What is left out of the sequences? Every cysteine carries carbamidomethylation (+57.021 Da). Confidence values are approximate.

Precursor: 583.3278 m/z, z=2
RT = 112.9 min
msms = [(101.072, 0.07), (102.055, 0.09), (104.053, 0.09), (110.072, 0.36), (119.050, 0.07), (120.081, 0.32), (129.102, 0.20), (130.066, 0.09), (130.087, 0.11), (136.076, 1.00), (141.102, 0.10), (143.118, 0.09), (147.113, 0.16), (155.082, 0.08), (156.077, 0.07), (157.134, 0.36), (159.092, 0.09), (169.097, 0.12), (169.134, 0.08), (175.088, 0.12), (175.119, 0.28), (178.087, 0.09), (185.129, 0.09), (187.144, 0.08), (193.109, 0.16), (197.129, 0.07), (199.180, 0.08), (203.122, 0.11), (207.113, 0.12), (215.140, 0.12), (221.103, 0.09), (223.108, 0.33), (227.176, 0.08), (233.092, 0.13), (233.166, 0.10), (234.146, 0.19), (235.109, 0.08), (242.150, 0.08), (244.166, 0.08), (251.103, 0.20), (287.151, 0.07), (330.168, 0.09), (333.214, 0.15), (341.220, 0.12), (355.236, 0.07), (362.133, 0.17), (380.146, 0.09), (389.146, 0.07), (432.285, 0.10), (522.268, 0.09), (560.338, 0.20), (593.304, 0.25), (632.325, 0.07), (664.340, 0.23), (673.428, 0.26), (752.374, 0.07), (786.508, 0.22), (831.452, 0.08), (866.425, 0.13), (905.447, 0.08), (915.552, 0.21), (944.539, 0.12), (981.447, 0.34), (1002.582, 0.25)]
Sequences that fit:
#1 YSELLQVVSK	firm, 99%
PTMs: none
Elemental formula: C53H88N12O17
Calculated mass: 1164.6390 Da
Explained intensity: 45%
Backbone bonds with an ion: 9 of 9
Observed mass: 1164.641 Da
Order not fixed by the main ion series: none
Annotated peaks: 101.072 Q immonium, 102.055 E immonium, 129.102 y1-H2O, 130.087 y1-NH3, 136.076 Y immonium, 147.113 y1, 223.108 a2, 233.092 b2-H2O, 234.146 y2, 251.103 b2, 330.168 int(SEL), 333.214 y3, 341.220 int(LQV), 355.236 int(LLQ), 362.133 b3-H2O, 380.146 b3, 432.285 y4, 560.338 y5, 673.428 y6, 786.508 y7, 915.552 y8, 1002.582 y9

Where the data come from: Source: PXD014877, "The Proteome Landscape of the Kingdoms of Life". Sample details: organism: Gallus gallus; fraction: high-pH fraction 7. Peptides were generated by digestion with trypsin. Spectra from Q Exactive, fragmentation method HCD.